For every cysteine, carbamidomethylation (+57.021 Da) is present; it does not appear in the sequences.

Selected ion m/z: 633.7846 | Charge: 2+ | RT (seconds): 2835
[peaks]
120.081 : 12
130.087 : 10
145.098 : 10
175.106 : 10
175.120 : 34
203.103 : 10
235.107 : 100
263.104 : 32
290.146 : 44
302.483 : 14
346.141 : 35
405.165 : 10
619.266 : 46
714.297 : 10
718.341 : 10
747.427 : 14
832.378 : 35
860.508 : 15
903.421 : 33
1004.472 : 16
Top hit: DFTANVDVDDR
Match confidence: 99%
Molecular formula: C52H79N15O22
Cleavages seen: 7 of 10
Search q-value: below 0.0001
Measured neutral mass: 1265.555 Da
Assigned peaks: 120.081 imm. F, 175.120 y(1), 235.107 a(2), 263.104 b(2), 290.146 y(2), 346.141 b(3)-18, 619.266 y(5), 718.341 y(6), 832.378 y(7), 903.421 y(8), 1004.472 y(9)

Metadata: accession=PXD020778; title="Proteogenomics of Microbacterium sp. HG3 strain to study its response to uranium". The sample under study is from Microbacterium sp. Sample conditions: strain: HG3. Protein digestion was performed with trypsin. Instrument for these spectra: Q Exactive HF.